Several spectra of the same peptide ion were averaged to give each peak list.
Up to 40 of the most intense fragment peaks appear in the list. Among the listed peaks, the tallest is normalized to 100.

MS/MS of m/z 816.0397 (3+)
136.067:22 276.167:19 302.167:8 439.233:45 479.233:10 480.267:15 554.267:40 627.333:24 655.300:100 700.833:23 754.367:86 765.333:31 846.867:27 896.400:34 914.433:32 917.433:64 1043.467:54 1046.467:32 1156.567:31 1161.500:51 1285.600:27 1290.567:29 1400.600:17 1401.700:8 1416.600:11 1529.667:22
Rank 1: ITQHFSAEELEDEYVTDYTR
Match probability: 99%
Matched intensity: 93%; Backbone bonds with an ion: 13 of 19
Peaks accounted for: y5 = 655.30, y6 = 754.37, y7 = 917.43, b9 = 1043.47, y9 = 1161.50, y3 = 439.23, y4 = 554.27, b15²⁺ = 896.40, y8 = 1046.47, b8 = 914.43, b13²⁺ = 765.33, b10 = 1156.57, y10 = 1290.57, b14²⁺ = 846.87, b11 = 1285.60, b5 = 627.33, b12²⁺ = 700.83, b13 = 1529.67, y2 = 276.17, b12 = 1400.60, b4 = 480.27

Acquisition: The sample originates from Rattus norvegicus. The method of fragmentation was CID.